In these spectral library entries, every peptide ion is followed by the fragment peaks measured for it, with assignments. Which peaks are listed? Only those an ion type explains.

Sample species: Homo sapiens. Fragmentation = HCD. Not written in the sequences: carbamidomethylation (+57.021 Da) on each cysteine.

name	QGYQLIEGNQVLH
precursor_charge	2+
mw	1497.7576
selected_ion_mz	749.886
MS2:
[101.07,39] a1
[110.07,50] imm(H)
[136.08,100] imm(Y)
[156.08,69] y1
[168.08,8] b2-H2O
[169.06,6] b2-NH3
[186.09,27] b2
[242.15,6] internal-QL
[269.16,36] y2
[292.13,23] internal-YQ
[332.12,31] b3-NH3
[349.15,59] b3
[368.23,6] y3
[459.20,10] b4-H2O
[460.18,60] b4-NH3
[477.21,12] b4
[573.26,25] b5-NH3
[667.35,37] y6
[685.36,8] b6-H2O
[740.88,36] precursor-H2O^2
[741.37,6] precursor-NH3^2
[778.37,9] y7-H2O
[796.39,70] y7
[909.47,69] y8
[1022.56,45] y9
[1150.61,9] y10
[1212.59,8] b11-H2O
[1325.69,8] b12-H2O
Match confidence: 99%